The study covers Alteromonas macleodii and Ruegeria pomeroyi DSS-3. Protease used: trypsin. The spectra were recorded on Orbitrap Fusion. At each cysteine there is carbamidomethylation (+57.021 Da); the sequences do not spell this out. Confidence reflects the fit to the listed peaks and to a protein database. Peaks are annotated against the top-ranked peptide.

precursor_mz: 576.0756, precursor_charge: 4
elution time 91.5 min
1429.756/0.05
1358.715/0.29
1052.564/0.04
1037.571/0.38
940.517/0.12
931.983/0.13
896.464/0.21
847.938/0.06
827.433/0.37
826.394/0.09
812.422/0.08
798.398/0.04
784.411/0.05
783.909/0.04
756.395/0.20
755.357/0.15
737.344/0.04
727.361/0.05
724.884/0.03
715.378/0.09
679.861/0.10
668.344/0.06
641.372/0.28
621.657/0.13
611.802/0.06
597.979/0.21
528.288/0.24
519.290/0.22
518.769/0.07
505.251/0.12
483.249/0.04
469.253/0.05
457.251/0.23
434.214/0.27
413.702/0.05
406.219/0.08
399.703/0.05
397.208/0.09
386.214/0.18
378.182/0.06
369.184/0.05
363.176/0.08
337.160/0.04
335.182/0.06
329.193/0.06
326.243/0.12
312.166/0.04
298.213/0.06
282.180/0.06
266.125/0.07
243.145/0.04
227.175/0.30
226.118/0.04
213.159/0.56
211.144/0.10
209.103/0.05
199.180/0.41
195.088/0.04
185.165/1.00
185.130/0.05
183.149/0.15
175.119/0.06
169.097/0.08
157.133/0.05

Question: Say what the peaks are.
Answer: 175.12 y1 +R; 329.19 y3 +PG; 386.21 y4 +G; 457.25 y5 +A; 528.29 y6 +A; 641.37 y7 +L; 756.40 y8 +D; 827.43 y9 +A; 940.52 y10 +L; 1037.57 y11 +P; 519.29 y11^2+; 1358.72 y14 +PSH; 679.86 y14^2+; 1429.76 y15 +A; 715.38 y15^2+; 783.91 y16^2+ +H; 812.42 y17^2+ +G; 847.94 y18^2+ +A; 896.46 y19^2+ +P; 597.98 y19^3+; 931.98 y20^2+ +A; 621.66 y20^3+; 213.16 b2 +LV; 326.24 b3 +L; 312.17 y3-NH3; 369.18 y4-NH3; 185.17 a2; 157.13 IA-CO internal; 169.10 AP internal; 183.15 PL-CO internal; 185.13 IA internal; 195.09 GH internal; 199.18 LI-CO internal; 209.10 HA internal; 211.14 PL internal; 226.12 PAG internal; 227.18 LI internal; 266.13 AGH internal; 282.18 IAP internal; 298.21 LIA internal; 337.16 AGHA internal; 363.18 PAGH internal; 397.21 PLAD internal; 434.21 PAGHA internal; 784.41 y16^2+ iso1

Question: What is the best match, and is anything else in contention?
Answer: LVLIAPAGHAPSHPLADLAAGPGR
Confidence: 99%

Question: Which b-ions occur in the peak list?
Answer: b2 and b3.

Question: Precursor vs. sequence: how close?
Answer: Using the theoretical m/z of 576.0761, one obtains an error of -0.9 ppm.

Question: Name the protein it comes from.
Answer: Molybdate ABC transporter, periplasmic molybdate-binding protein (modA, Q5LVK2, Ruegeria pomeroyi), residues 110 to 133.